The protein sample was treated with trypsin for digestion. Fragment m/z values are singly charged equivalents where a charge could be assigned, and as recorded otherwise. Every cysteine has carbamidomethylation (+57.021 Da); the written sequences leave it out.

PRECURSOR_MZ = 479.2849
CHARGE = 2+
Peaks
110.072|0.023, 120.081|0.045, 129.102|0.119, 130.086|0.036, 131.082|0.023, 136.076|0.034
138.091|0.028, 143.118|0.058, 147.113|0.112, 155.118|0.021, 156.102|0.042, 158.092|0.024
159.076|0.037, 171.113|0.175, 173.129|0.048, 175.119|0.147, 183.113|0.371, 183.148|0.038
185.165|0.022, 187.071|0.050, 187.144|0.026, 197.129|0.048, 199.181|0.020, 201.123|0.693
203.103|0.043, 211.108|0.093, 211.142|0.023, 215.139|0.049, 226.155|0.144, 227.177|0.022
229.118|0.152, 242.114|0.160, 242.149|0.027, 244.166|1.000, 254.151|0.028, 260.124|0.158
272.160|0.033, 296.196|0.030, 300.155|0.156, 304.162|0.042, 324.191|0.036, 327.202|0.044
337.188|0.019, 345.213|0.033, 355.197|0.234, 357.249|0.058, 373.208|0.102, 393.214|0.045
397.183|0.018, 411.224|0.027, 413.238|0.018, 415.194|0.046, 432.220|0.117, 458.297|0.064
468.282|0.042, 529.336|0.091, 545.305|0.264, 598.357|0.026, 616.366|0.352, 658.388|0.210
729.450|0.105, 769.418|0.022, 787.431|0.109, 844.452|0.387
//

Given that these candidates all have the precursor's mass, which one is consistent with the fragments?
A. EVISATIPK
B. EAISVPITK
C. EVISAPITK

Option: A; peptide: EVISATIPK. The b and y ion matches total 8 for A, 2 for B and 6 for C.

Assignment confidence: 99%
Peaks accounted for: y1-H2O+ (129.102) | y1-NH3+ (130.086) | internal SA-CO (131.082) | y1+ (147.113) | internal SA (159.076) | internal IP-CO (183.148) | internal TI-CO (187.144) | internal TI-H2O (197.129) | a2+ (201.123) | b2-H2O+ (211.108) | internal IP (211.142) | internal TI (215.139) | y2-H2O+ (226.155) | b2+ (229.118) | internal SAT-H2O (242.114) | y2+ (244.166) | internal ISA-H2O (254.151) | internal SAT (260.124) | internal ISA (272.160) | b3-H2O+ (324.191) | y3+ (357.249) | internal ISAT (373.208) | b4-H2O+ (411.224) | y4+ (458.297) | y5+ (529.336) | y6-H2O+ (598.357) | y6+ (616.366) | y7+ (729.450)